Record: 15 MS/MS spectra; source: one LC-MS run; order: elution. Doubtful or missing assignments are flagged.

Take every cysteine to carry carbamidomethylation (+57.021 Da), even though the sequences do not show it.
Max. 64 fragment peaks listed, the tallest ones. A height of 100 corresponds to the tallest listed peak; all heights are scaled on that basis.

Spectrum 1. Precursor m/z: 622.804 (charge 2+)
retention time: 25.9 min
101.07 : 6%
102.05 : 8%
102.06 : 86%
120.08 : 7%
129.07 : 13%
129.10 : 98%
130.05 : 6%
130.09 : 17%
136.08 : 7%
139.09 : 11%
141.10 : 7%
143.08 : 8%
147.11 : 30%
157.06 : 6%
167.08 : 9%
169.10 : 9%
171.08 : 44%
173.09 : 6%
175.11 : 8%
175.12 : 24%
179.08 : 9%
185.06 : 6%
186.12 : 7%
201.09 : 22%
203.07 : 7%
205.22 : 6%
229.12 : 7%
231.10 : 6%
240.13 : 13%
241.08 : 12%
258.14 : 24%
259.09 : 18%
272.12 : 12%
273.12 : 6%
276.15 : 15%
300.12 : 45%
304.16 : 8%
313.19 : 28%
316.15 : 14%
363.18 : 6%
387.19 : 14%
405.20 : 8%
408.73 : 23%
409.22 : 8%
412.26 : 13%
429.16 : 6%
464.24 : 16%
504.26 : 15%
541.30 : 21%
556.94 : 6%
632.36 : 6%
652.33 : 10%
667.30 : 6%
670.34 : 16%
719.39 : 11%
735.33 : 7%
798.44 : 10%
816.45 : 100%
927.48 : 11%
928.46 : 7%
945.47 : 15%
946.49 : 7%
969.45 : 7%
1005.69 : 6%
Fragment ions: 147.11 -> y1 +K | 276.15 -> y2 +E | 405.20 -> y3 +E | 504.26 -> y4 +V | 632.36 -> y5 +K | 719.39 -> y6 +S | 816.45 -> y7 +P | 408.73 -> y7²⁺ | 171.08 -> b2 +[Formyl]-AA | 300.12 -> b3 +E | 429.16 -> b4 +E | 969.45 -> b9 | 129.10 -> y1-H2O | 130.09 -> y1-NH3 | 258.14 -> y2-H2O | 387.19 -> y3-H2O | 798.44 -> y7-H2O | 927.48 -> y8-H2O | 928.46 -> y8-NH3 | 464.24 -> y8-H2O²⁺ | 143.08 -> a2 | 272.12 -> a3 | 173.09 -> AE-CO internal | 201.09 -> AE internal | 229.12 -> VE internal | 231.10 -> EE-CO internal | 241.08 -> EE-H2O internal | 259.09 -> EE internal | 313.19 -> PSK internal | 412.26 -> PSKV internal | 541.30 -> PSKVE internal | 670.34 -> PSKVEE internal | 102.06 -> imm E
Rank 1: [Formyl]-AAEEPSKVEEK
How sure: strong, 85%
Mods: formylation on the N-terminus
Calculated mass: 1243.5932 Da
Organism: Homo sapiens

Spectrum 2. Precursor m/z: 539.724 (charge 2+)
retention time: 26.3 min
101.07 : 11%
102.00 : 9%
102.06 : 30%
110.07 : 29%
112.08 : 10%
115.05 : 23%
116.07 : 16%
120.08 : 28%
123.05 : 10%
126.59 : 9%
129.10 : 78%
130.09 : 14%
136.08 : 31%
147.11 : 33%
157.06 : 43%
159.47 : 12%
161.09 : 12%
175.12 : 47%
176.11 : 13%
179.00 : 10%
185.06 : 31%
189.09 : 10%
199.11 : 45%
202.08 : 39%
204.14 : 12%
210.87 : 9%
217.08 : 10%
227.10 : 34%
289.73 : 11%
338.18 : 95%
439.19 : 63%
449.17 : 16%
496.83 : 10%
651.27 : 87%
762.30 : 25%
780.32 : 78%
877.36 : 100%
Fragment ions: 175.12 -> y1 +R | 338.18 -> y2 +Y | 651.27 -> y5 +TD[Dehydrated]D | 780.32 -> y6 +E | 877.36 -> y7 +P | 439.19 -> y7²⁺ | 202.08 -> b2 +SN | 762.30 -> y6-H2O | 185.06 -> b2-NH3 | 199.11 -> PE-CO internal | 227.10 -> PE internal | 102.06 -> imm E | 136.08 -> imm Y
Rank 1: SNPETD[Dehydrated]DYR
How sure: weak, 40%
Next best: SNPETDD[Dehydrated]YR - weak, 40%; SNPET[Dehydrated]DDYR - very weak, 10%
Organism: Homo sapiens

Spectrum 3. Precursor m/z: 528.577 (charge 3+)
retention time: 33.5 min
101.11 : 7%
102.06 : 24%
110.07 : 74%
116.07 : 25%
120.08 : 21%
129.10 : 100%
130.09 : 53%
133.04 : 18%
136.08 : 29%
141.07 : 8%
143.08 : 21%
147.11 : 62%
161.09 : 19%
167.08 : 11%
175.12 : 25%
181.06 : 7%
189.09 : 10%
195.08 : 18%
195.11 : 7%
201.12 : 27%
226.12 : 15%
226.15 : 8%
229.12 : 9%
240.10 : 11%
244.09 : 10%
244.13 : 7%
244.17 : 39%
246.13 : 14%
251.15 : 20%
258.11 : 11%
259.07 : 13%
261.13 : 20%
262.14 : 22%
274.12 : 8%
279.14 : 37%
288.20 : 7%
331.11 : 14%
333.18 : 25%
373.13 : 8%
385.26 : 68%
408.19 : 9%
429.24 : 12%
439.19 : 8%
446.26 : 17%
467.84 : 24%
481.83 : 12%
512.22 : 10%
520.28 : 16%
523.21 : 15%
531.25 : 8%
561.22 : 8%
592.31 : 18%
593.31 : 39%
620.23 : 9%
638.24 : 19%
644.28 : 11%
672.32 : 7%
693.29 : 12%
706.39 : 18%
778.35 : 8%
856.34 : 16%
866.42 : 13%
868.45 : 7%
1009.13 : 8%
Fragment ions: 147.11 -> y1 +K | 262.14 -> y2 +D | 333.18 -> y3 +A | 446.26 -> y4 +I | 531.25 -> y9²⁺ | 279.14 -> b2 +[Formyl]-LH | 408.19 -> b3 +E | 523.21 -> b4 +D | 638.24 -> b5 +D | 512.22 -> b8²⁺ +KEQ | 129.10 -> y1-H2O | 130.09 -> y1-NH3 | 244.13 -> y2-H2O | 672.32 -> y6-NH3 | 644.28 -> y11-H2O²⁺ | 261.13 -> b2-H2O | 620.23 -> b5-H2O | 439.19 -> b7-H2O²⁺ | 561.22 -> b9-NH3²⁺ | 251.15 -> a2 | 373.13 -> EQD internal | 101.11 -> imm K | 102.06 -> imm E | 110.07 -> imm H
Rank 1: [Formyl]-LHEDDKEQDIADK
How sure: strong, 85%
Mods: formylation on the N-terminus
Calculated mass: 1582.7111 Da
Organism: Homo sapiens

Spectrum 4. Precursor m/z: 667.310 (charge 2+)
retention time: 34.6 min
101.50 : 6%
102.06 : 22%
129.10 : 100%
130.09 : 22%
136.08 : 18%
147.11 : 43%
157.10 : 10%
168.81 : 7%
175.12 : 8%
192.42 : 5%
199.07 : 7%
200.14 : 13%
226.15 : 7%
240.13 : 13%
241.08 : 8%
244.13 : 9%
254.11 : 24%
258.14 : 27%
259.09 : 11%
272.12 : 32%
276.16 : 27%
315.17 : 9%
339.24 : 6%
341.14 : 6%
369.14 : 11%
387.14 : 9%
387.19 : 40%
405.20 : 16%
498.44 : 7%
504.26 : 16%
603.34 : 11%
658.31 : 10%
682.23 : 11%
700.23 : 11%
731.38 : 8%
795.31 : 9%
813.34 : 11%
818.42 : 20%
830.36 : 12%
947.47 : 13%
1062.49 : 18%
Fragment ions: 147.11 -> y1 +K | 276.16 -> y2 +E | 405.20 -> y3 +E | 504.26 -> y4 +V | 731.38 -> y6 +NL | 818.42 -> y7 +S | 947.47 -> y8 +E | 1062.49 -> y9 +D | 157.10 -> b1 +[Formyl]-K | 272.12 -> b2 +D | 387.14 -> b3 +D | 830.36 -> b7 | 130.09 -> y1-NH3 | 258.14 -> y2-H2O | 387.19 -> y3-H2O | 254.11 -> b2-H2O | 369.14 -> b3-H2O | 700.23 -> b6-NH3 | 129.10 -> a1 | 244.13 -> a2 | 658.31 -> p-H2O²⁺ | 241.08 -> EE-H2O internal | 259.09 -> EE internal | 315.17 -> SNL internal | 102.06 -> imm E
Rank 1: [Formyl]-KDDESNLVEEK
How sure: strong, 90%
Mods: formylation on the N-terminus
Calculated mass: 1332.6045 Da
Organism: Homo sapiens

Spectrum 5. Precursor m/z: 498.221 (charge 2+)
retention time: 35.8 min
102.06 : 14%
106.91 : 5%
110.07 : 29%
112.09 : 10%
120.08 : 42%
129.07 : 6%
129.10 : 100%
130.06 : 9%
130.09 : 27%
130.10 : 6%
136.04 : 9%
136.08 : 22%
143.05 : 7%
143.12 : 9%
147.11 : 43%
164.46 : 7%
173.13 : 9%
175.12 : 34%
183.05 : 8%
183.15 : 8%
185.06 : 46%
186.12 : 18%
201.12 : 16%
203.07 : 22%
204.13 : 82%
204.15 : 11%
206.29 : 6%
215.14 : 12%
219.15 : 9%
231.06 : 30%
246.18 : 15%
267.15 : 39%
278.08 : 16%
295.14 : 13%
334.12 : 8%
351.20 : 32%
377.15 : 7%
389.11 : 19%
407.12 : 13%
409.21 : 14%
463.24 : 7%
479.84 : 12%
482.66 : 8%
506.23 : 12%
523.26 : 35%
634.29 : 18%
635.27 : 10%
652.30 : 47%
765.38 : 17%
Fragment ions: 147.11 -> y1 +K | 246.18 -> y2 +V | 409.21 -> y3 +M[Dioxidation] | 523.26 -> y4 +N | 652.30 -> y5 +E | 765.38 -> y6 +I | 231.06 -> b2 +DD | 129.10 -> y1-H2O | 130.09 -> y1-NH3 | 506.23 -> y4-NH3 | 634.29 -> y5-H2O | 635.27 -> y5-NH3 | 203.07 -> a2 | 377.15 -> NM[Dioxidation]V internal | 389.11 -> ENM[Dioxidation]-H2O internal | 407.12 -> ENM[Dioxidation] internal | 102.06 -> imm E
Rank 1: DDIENM[Dioxidation]VK
How sure: strong, 90%
Mods: dioxidation on M6
Calculated mass: 994.4277 Da
Organism: Homo sapiens

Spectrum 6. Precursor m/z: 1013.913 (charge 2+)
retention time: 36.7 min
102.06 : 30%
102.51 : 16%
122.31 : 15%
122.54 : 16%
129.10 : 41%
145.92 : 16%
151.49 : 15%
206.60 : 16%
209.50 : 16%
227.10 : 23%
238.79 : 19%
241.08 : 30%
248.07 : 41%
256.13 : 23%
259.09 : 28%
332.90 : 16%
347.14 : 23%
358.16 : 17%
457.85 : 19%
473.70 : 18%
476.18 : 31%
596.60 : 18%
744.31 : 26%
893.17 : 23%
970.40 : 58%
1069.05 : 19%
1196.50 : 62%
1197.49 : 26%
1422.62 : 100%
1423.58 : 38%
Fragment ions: 744.31 -> y8 | 970.40 -> y10 +PE | 1196.50 -> y12 +PE | 248.07 -> b2 +SC | 347.14 -> b3 +V | 476.18 -> b4 +E | 129.10 -> y1-H2O | 227.10 -> EP internal | 241.08 -> EE-H2O internal | 259.09 -> EE internal | 358.16 -> VEE internal | 102.06 -> imm E
Rank 1: SCVEEPEPEPEAAEGD[Dehydrated]GDK
How sure: very weak, 20%
Next best: SCVEEPEPEPEAAEGDGD[Dehydrated]K - very weak, 15%

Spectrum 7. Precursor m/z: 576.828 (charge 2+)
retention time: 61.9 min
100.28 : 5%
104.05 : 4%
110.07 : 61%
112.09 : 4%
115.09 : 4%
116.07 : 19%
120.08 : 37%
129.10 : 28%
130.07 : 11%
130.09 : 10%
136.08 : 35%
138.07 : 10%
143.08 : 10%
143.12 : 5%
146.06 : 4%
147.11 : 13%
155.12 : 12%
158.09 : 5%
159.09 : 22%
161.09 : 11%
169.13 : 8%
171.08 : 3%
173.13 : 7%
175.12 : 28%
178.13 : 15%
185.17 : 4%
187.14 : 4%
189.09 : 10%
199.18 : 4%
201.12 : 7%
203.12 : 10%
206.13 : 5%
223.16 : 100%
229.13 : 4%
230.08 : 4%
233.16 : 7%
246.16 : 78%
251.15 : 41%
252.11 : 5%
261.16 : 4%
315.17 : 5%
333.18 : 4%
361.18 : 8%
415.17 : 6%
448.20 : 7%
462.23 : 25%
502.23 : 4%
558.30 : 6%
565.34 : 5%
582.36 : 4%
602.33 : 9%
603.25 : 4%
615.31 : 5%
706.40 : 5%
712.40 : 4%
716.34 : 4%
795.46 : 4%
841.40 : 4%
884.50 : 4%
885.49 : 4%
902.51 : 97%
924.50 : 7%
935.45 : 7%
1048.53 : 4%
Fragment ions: 175.12 -> y1 +R | 706.40 -> y5 | 902.51 -> y7 +PV | 251.15 -> b2 +HI | 158.09 -> y1-NH3 | 602.33 -> y4-NH3 | 884.50 -> y7-H2O | 885.49 -> y7-NH3 | 223.16 -> a2 | 502.23 -> PVSW[Dioxidation] internal | 615.31 -> PVSW[Dioxidation]L internal | 110.07 -> imm H | 112.09 -> imm R-NH3 | 159.09 -> imm W
Rank 1: HIPVSW[Dioxidation]LIR
How sure: very weak, 25%

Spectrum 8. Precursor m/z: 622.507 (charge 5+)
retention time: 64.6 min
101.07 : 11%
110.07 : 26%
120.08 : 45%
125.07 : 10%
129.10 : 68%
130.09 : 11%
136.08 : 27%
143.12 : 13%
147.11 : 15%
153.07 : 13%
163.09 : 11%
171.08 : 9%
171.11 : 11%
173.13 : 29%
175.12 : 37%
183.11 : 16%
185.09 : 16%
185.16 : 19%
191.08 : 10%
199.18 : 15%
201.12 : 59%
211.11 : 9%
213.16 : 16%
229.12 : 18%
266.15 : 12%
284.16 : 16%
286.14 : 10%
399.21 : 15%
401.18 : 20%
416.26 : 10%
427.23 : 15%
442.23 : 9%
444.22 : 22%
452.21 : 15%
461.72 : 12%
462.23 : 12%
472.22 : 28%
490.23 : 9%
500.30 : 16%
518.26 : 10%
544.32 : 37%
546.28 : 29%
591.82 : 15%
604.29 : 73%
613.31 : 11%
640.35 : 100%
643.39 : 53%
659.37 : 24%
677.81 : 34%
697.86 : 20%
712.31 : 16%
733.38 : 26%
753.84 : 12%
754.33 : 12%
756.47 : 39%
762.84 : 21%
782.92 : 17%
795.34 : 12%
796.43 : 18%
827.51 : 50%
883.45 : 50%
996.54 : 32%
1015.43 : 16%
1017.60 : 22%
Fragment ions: 175.12 -> y1 +R | 399.21 -> y3 +SH | 546.28 -> y4 +F | 659.37 -> y5 +L | 796.43 -> y6 +H | 266.15 -> y6³⁺ | 883.45 -> y7 +S | 442.23 -> y7²⁺ | 996.54 -> y8 +I | 591.82 -> y10²⁺ +SV | 640.35 -> y11²⁺ +P | 427.23 -> y11³⁺ | 697.86 -> y12²⁺ +D | 733.38 -> y13²⁺ +A | 782.92 -> y14²⁺ +V | 461.72 -> b8²⁺ | 518.26 -> b9²⁺ +L | 604.29 -> b11²⁺ +GD | 677.81 -> b12²⁺ +M[Oxidation] | 452.21 -> b12³⁺ | 712.31 -> b13-H2O²⁺ | 762.84 -> b14-H2O²⁺ | 143.12 -> LG-CO internal | 171.11 -> LG internal | 173.13 -> TV-CO internal | 183.11 -> TV-H2O internal | 185.09 -> PS internal | 185.16 -> VI-CO internal | 201.12 -> TV internal | 213.16 -> VI internal | 229.12 -> DL internal | 284.16 -> PSV internal | 286.14 -> DLG internal | 101.07 -> imm Q | 110.07 -> imm H | 120.08 -> imm F | 462.23 -> b8²⁺ M+1
Rank 1: KIAQNDHDLGDM[Oxidation]STVADPSVISHLFSHR with an M+2 precursor
How sure: very strong, 99%
Mods: oxidation on M12
Calculated mass: 3105.4938 Da
Organism: Homo sapiens

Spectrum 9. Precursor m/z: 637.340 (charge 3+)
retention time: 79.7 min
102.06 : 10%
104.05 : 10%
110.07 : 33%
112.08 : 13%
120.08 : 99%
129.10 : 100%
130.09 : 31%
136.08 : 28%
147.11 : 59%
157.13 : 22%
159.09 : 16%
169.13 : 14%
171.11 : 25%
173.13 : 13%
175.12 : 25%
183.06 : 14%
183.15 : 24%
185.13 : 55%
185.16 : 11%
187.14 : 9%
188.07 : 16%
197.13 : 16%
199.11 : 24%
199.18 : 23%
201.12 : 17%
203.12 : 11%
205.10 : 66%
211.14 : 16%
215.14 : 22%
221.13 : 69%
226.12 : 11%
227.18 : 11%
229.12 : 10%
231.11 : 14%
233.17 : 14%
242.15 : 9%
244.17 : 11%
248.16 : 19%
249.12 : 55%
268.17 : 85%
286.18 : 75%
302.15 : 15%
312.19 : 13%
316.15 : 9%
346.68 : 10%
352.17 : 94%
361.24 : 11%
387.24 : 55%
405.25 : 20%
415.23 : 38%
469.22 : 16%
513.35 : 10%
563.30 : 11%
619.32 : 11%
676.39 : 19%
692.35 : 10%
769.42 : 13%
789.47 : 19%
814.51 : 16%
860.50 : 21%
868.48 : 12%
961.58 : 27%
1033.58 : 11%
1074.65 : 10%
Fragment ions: -
Rank 1: no peptide assigned

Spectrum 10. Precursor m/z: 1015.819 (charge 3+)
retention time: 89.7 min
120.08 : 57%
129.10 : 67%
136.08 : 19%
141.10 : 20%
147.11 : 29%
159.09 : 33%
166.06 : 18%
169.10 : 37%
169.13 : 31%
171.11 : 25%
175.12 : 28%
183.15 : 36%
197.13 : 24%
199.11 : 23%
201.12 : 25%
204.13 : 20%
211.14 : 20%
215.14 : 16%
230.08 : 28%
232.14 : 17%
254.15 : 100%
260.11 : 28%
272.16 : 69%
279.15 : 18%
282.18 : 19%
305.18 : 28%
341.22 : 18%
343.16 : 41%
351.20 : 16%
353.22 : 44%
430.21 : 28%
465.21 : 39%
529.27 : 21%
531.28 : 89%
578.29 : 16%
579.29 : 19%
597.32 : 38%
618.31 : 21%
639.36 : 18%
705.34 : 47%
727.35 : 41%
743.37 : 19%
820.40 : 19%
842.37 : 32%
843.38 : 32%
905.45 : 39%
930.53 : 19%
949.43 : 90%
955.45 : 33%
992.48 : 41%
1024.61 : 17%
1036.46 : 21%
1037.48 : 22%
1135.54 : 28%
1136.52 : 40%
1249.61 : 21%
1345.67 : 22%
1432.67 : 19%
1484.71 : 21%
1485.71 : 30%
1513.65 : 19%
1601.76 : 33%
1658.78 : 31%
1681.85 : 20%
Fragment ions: 147.11 -> y1 +K | 204.13 -> y2 +G | 305.18 -> y3 +T | 531.28 -> y5 +PE | 618.31 -> y6 +S | 705.34 -> y7 +S | 905.45 -> y9 +SL | 992.48 -> y10 +S | 1513.65 -> y15 | 930.53 -> b8 | 1345.67 -> b11 +WND | 129.10 -> y1-H2O | 120.08 -> imm F | 159.09 -> imm W
Rank 1: KTPTFLEIWNDSVDGDSFSSLSSPETGK with an M+1 precursor
How sure: strong, 90%
Mods: none
Calculated mass: 3043.4298 Da
Organism: Homo sapiens

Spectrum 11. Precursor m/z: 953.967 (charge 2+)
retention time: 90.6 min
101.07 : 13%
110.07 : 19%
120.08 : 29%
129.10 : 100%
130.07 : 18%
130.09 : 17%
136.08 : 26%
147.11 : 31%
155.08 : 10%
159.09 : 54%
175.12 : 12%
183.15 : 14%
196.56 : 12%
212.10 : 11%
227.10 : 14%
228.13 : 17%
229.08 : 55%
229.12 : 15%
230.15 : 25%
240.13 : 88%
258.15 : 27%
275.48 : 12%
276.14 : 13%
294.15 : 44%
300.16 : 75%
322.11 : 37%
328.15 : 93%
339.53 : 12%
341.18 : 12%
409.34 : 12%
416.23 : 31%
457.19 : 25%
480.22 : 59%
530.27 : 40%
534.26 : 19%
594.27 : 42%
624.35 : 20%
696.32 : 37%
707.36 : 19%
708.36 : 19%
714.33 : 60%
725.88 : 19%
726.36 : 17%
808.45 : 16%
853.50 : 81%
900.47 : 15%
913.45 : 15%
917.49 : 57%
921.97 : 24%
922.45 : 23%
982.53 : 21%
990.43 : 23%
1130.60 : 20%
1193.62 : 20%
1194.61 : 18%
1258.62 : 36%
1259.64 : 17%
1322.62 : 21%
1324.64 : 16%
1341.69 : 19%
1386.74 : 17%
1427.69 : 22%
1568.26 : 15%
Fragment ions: 147.11 -> y1 +K | 294.15 -> y2 +M[Oxidation] | 480.22 -> y3 +W | 594.27 -> y4 +N | 707.36 -> y5 +L | 917.49 -> y7 +PL | 1193.62 -> y9 +FE | 725.88 -> y11²⁺ +KE | 229.08 -> b2 +[Formyl]-EA | 328.15 -> b3 +V | 457.19 -> b4 +E | 714.33 -> b6 +KE | 990.43 -> b8 +FE | 1427.69 -> b12 | 129.10 -> y1-H2O | 130.09 -> y1-NH3 | 230.15 -> y2-CH4SO | 276.14 -> y2-H2O | 416.23 -> y3-CH4SO | 530.27 -> y4-CH4SO | 853.50 -> y7-CH4SO | 900.47 -> y7-NH3 | 982.53 -> y8-CH4SO | 1386.74 -> y11-CH4SO | 696.32 -> b6-H2O | 300.16 -> a3 | 921.97 -> p-CH4SO²⁺ | 227.10 -> EP internal | 228.13 -> LN internal | 229.12 -> VE internal | 240.13 -> EK-H2O internal | 258.15 -> EK internal | 534.26 -> EKEF internal | 624.35 -> PLLNW internal | 120.08 -> imm F | 159.09 -> imm W
Rank 1: [Formyl]-EAVEKEFEPLLNWM[Oxidation]K
How sure: strong, 90%
Mods: formylation on the N-terminus and oxidation on M14
Calculated mass: 1905.9183 Da
Organism: Homo sapiens

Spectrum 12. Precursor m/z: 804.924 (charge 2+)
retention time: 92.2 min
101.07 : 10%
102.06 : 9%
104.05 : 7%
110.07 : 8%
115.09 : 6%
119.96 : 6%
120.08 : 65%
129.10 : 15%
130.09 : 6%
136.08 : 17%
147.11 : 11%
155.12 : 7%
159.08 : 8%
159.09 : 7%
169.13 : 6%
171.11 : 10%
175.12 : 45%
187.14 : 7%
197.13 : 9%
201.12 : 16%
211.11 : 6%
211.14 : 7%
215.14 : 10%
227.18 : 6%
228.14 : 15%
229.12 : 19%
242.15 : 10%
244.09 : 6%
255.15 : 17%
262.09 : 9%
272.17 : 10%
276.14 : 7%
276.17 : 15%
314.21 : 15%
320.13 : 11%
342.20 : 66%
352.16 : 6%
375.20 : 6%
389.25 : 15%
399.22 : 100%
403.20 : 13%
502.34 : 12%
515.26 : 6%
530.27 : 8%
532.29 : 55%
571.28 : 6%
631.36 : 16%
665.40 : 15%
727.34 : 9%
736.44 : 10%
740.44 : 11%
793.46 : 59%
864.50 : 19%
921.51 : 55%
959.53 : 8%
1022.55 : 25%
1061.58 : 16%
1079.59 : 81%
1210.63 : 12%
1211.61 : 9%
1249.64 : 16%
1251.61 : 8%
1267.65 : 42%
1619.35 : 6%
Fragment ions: 175.12 -> y1 +R | 276.17 -> y2 +T | 389.25 -> y3 +L | 502.34 -> y4 +I | 665.40 -> y5 +Y | 736.44 -> y6 +A | 793.46 -> y7 +G | 864.50 -> y8 +A | 921.51 -> y9 +G | 1022.55 -> y10 +T | 1079.59 -> y11 +G | 1210.63 -> y12 +M | 1267.65 -> y13 +G | 229.12 -> b2 +[Formyl]-SI | 342.20 -> b3 +I | 399.22 -> b4 +G | 530.27 -> b5 +M | 1061.58 -> y11-H2O | 1249.64 -> y13-H2O | 211.11 -> b2-H2O | 727.34 -> b8-H2O | 201.12 -> a2 | 314.21 -> a3 | 159.08 -> GT internal | 171.11 -> IG internal | 187.14 -> LT-CO internal | 197.13 -> LT-H2O internal | 215.14 -> LT internal | 227.18 -> II internal | 104.05 -> imm M | 136.08 -> imm Y
Rank 1: [Formyl]-SIIGMGTGAGAYILTR
How sure: strong, 90%
Mods: formylation on the N-terminus
Calculated mass: 1607.8341 Da
Organism: Homo sapiens

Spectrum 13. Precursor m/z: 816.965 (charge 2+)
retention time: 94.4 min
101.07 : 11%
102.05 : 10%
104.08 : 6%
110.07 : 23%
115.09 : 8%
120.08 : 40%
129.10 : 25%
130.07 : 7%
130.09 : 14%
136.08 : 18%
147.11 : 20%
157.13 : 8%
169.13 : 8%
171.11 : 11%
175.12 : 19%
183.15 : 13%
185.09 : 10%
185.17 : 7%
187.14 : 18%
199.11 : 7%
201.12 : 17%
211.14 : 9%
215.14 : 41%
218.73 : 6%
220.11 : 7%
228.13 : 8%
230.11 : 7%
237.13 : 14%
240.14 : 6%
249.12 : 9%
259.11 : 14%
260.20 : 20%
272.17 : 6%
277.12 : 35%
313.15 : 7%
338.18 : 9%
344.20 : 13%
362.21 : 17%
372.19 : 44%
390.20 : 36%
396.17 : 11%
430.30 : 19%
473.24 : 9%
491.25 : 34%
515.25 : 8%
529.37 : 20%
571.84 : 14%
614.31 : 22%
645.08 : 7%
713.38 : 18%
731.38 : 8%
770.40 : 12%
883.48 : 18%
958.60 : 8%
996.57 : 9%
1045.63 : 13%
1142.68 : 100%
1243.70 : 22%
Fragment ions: 147.11 -> y1 +K | 260.20 -> y2 +L | 430.30 -> y4 +GI | 529.37 -> y5 +V | 958.60 -> y9 | 1045.63 -> y10 +S | 1142.68 -> y11 +P | 571.84 -> y11²⁺ | 277.12 -> b2 +[Formyl]-FT | 390.20 -> b3 +I | 491.25 -> b4 +T | 129.10 -> y1-H2O | 130.09 -> y1-NH3 | 259.11 -> b2-H2O | 372.19 -> b3-H2O | 473.24 -> b4-H2O | 249.12 -> a2 | 362.21 -> a3 | 171.11 -> GI internal | 185.09 -> PS internal | 187.14 -> TI-CO internal | 199.11 -> TP internal | 215.14 -> TI internal | 228.13 -> QV internal | 230.11 -> TQ internal | 515.25 -> PSTTQ internal | 614.31 -> PSTTQV internal | 101.07 -> imm Q | 120.08 -> imm F
Rank 1: [Formyl]-FTITPSTTQVVGILK
How sure: strong, 85%
Mods: formylation on the N-terminus
Calculated mass: 1631.9134 Da
Organism: Homo sapiens

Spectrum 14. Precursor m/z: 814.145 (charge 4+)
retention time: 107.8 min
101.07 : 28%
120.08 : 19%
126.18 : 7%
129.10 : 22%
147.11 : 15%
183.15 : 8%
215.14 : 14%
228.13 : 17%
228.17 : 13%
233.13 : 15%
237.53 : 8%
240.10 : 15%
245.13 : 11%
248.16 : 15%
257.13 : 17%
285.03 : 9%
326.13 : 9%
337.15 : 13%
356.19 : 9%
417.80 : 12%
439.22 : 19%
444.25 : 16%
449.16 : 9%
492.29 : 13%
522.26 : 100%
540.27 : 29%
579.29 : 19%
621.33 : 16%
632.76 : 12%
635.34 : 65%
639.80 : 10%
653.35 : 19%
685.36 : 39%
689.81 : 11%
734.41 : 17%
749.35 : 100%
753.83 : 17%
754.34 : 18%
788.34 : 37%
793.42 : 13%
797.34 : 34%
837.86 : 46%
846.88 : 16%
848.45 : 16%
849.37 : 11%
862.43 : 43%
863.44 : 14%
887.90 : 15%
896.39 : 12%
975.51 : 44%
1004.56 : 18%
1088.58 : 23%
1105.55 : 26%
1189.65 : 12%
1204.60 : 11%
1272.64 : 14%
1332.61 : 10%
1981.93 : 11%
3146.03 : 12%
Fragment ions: 147.11 -> y1 +K | 248.16 -> y2 +T | 492.29 -> y4 +LM | 621.33 -> y5 +E | 734.41 -> y6 +L | 848.45 -> y7 +N | 1105.55 -> y9 +EQ | 1204.60 -> y10 +V | 849.37 -> b7 | 632.76 -> b10²⁺ +YHD | 753.83 -> b12²⁺ +LE | 797.34 -> b13²⁺ +S | 846.88 -> b14²⁺ +V | 896.39 -> b15²⁺ +V | 129.10 -> y1-H2O | 788.34 -> b13-H2O²⁺ | 837.86 -> b14-H2O²⁺ | 887.90 -> b15-NH3²⁺ | 233.13 -> a2 | 356.19 -> VQQ internal | 101.07 -> imm Q | 754.34 -> b12²⁺ M+1
Rank 1: M[Oxidation]IKEESDYHDLESVVQQVEQNLELMTK with an M+2 precursor
How sure: strong, 95%
Mods: oxidation on M1
Calculated mass: 3250.5374 Da
Organism: Homo sapiens

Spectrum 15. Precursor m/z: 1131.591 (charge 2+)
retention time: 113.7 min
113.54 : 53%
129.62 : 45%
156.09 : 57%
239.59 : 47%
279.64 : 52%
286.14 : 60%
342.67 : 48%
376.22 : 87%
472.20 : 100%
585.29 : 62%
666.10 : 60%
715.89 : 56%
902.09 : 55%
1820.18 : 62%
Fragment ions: 376.22 -> y4 | 286.14 -> b3 +DLG | 472.20 -> b5 +AD | 585.29 -> b6 +I
Rank 1: DLGADIILDM[Oxidation]ATLTGAQGIATGK with an M+1 precursor
How sure: weak, 60%

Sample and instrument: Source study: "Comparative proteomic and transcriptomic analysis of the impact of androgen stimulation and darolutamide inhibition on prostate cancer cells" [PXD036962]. The sample was prepared from Homo sapiens. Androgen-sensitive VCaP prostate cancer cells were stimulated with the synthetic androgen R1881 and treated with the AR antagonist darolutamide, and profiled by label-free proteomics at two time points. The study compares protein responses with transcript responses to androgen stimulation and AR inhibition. Sample details: strain: VCaP; material: prostate cancer cell line. Protease used: trypsin. Which instrument and fragmentation? Q Exactive Plus and HCD.